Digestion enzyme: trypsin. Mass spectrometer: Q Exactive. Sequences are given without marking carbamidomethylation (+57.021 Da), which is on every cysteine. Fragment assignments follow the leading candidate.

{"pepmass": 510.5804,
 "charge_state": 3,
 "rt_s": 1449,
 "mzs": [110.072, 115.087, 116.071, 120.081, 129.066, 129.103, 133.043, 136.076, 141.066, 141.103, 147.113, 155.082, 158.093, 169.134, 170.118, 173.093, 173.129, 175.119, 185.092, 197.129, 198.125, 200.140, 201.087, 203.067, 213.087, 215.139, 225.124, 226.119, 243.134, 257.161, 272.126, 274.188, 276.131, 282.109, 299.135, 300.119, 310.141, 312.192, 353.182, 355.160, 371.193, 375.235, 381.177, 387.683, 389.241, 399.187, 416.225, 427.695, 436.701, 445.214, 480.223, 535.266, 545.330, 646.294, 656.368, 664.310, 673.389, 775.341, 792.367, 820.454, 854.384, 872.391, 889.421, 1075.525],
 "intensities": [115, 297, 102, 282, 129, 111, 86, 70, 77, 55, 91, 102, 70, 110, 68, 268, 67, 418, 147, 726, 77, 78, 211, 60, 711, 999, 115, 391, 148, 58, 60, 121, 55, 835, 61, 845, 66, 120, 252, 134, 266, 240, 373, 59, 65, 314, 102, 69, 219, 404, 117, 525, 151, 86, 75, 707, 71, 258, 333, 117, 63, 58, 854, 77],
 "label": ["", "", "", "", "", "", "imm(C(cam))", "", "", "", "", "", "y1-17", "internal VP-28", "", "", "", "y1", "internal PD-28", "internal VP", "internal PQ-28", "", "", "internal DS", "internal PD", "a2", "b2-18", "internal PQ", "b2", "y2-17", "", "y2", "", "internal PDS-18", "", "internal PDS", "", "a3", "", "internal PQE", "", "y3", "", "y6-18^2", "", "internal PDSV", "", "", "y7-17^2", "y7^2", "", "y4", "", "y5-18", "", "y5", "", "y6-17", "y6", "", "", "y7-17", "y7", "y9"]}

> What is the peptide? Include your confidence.
ELPDSVPQECTVR (confidence 99%)

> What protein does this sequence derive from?
Myoferlin (Myof, Q69ZN7), residues 1531 to 1543.

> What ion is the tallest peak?
m/z 215.139: a2, the first 2 residues (EL), charge 1+, minus CO.

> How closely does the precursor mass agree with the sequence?
Theoretical m/z 510.5803; mass error +0.1 ppm.